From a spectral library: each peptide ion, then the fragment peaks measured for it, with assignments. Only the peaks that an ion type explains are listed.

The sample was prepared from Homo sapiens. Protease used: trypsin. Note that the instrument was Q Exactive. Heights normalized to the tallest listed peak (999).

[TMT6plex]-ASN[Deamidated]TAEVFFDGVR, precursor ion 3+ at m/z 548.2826
120.080,999 [imm F]
158.092,122 [y1-NH3]
173.091,37 [internal-TA]
175.118,309 [y1]
201.086,66 [internal-AE]
230.169,284 [cleaved tag]
263.102,26 [internal-FD]
272.123,28 [internal-DGV]
273.212,50 [a1]
301.205,116 [b1]
314.181,35 [y3-NH3]
320.122,29 [internal-FDG]
331.207,459 [y3]
360.243,22 [a2]
388.238,121 [b2]
410.170,30 [internal-FFD]
446.234,109 [y4]
485.254,22 [b3-H2O]
503.264,476 [b3]
576.317,42 [a4]
586.300,149 [b4-H2O]
593.302,197 [y5]
604.312,249 [b4]
647.356,60 [a5]
675.349,168 [b5]
740.369,201 [y6]
776.398,70 [a6]
804.390,201 [b6]
839.440,63 [y7]
Certainty: secure, 99%

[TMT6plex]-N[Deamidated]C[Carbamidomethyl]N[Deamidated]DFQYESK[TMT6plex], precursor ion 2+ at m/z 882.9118
120.081,128 [imm F]
133.043,29 [imm C(cam)]
136.075,73 [imm Y]
230.170,999 [cleaved tag]
276.134,24 [internal-FQ]
345.196,976 [b1]
376.275,217 [y1]
391.091,36 [internal-C[Carbamidomethyl]N[Deamidated]D]
391.160,33 [internal-DFQ]
445.296,29 [y2-H2O]
463.307,268 [y2]
477.231,42 [a2]
505.227,122 [b2]
592.349,148 [y3]
620.254,365 [b3]
735.281,184 [b4]
755.412,193 [y4]
865.468,22 [y5-H2O]
866.446,39 [y5-NH3]
982.410,39 [a6]
1010.405,67 [b6]
1030.535,130 [y6]
1145.570,148 [y7]
1173.473,37 [b7]
1260.596,42 [y8]
1302.513,34 [b8]
1420.625,78 [y9]
Certainty: secure, 99%

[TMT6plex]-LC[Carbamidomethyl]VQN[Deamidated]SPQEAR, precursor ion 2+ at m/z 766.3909
112.087,63 [imm R-NH3]
133.043,35 [imm C(cam)]
157.097,35 [internal-SP-CO]
158.092,111 [y1-NH3]
175.119,261 [y1]
185.092,25 [internal-SP]
198.123,27 [internal-PQ-CO]
226.118,148 [internal-PQ]
229.129,57 [y2-NH3]
230.170,999 [cleaved tag]
246.156,230 [y2]
315.259,135 [a1]
343.254,183 [b1]
355.160,81 [internal-PQE]
426.199,27 [internal-PQEA]
442.193,47 [internal-SPQE]
475.290,74 [a2]
503.285,235 [b2]
574.358,65 [a3]
583.284,43 [y5-NH3]
600.310,83 [y5]
602.353,90 [b3]
669.332,53 [y6-H2O]
670.321,46 [y6-NH3]
687.341,647 [y6]
702.416,32 [a4]
730.411,90 [b4]
802.369,39 [y7]
803.372,40 [y7 13C]
845.438,139 [b5]
932.471,41 [b6]
Certainty: secure, 99%

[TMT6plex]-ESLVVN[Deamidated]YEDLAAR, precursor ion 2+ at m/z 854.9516
112.086,86 [imm R-NH3]
136.075,321 [imm Y]
158.092,213 [y1-NH3]
175.118,766 [y1]
201.122,93 [internal-SL]
229.117,86 [internal-DL]
229.129,168 [y2-NH3]
230.169,922 [cleaved tag]
245.076,71 [internal-ED]
251.102,206 [internal-N[Deamidated]Y-CO]
279.097,77 [internal-N[Deamidated]Y]
300.166,122 [y3-NH3]
300.191,57 [internal-SLV]
317.191,70 [y3]
331.217,250 [a1]
359.212,451 [b1]
408.138,204 [internal-N[Deamidated]YE]
418.249,109 [a2]
430.275,907 [y4]
446.243,558 [b2]
523.166,84 [internal-N[Deamidated]YED]
531.332,286 [a3]
541.317,84 [b3-H2O]
545.300,223 [y5]
559.327,664 [b3]
630.402,121 [a4]
658.395,654 [b4]
667.333,107 [y12-NH3²⁺]
667.833,119 [y12-NH3²⁺ 13C]
757.461,305 [b5]
837.406,999 [y7]
872.491,308 [b6]
935.401,77 [y8-NH3]
952.431,267 [y8]
1051.500,86 [y9]
1150.571,55 [y10]
1279.618,92 [b9]
1350.688,60 [y12]
Certainty: secure, 99%

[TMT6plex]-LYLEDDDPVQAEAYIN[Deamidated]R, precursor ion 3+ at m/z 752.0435
136.075,710 [imm Y]
158.091,109 [y1-NH3]
175.118,784 [y1]
183.076,110 [internal-AE-H2O]
201.086,205 [internal-AE]
230.169,999 [cleaved tag]
231.061,157 [internal-DD]
273.117,98 [y2-NH3]
315.259,235 [a1]
343.253,398 [b1]
478.321,118 [a2]
506.315,633 [b2]
566.291,137 [y4]
619.401,331 [b3]
637.328,233 [y5]
748.443,291 [b4]
766.374,160 [y6]
837.406,300 [y7]
863.466,213 [b5]
965.465,287 [y8]
978.495,300 [b6]
1075.512,147 [b7-H2O]
1093.519,793 [b7]
Certainty: secure, 99%

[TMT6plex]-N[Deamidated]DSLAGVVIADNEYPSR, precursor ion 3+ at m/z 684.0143
136.075,124 [imm Y]
158.091,85 [y1-NH3]
175.118,263 [y1]
228.134,111 [internal-AGV]
230.169,549 [cleaved tag]
342.176,205 [y3-NH3]
345.196,229 [b1]
359.202,253 [y3]
460.222,120 [b2]
522.265,204 [y4]
547.255,189 [b3]
632.343,168 [a4]
660.337,338 [b4]
731.375,201 [b5]
760.402,75 [a6]
765.347,255 [y6]
788.395,999 [b6]
859.468,124 [a7]
880.377,98 [y7]
887.463,316 [b7]
951.413,206 [y8]
986.534,92 [b8]
1064.498,133 [y9]
Certainty: secure, 99%